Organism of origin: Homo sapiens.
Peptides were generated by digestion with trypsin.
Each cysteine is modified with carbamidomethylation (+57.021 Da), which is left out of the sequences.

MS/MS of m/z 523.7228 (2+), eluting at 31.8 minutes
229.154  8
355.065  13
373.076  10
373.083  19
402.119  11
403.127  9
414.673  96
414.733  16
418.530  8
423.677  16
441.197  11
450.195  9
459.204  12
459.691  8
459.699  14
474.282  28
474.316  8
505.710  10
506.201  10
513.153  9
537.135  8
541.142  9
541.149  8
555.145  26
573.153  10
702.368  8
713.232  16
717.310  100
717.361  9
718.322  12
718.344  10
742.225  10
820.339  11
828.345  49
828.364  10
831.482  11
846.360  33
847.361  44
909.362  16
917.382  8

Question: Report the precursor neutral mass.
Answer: 1045.431 Da, which is the difference m/z − 1.00728 multiplied by 2.

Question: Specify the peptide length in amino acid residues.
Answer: 7 amino acid residues.

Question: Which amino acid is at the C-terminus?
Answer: R = arginine.

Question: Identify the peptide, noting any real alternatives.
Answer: EAEY[Phospho]WLR
Chance of being right: 98%
Alternatives: nothing close

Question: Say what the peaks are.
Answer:
m/z 355.065: int EY[Phospho]-H2O
m/z 373.076: int EY[Phospho]
m/z 414.673: y5-H2O++
m/z 423.677: y5++
m/z 450.195: y6-H2O++
m/z 459.204: y6++
m/z 474.282: y3
m/z 555.145: b4-H2O
m/z 573.153: b4
m/z 717.310: y4
m/z 828.345: y5-H2O
m/z 846.360: y5
m/z 917.382: y6

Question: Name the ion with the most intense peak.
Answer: Peak m/z 717.310 -> y4: the last 4 residues (YWLR), charge 1+.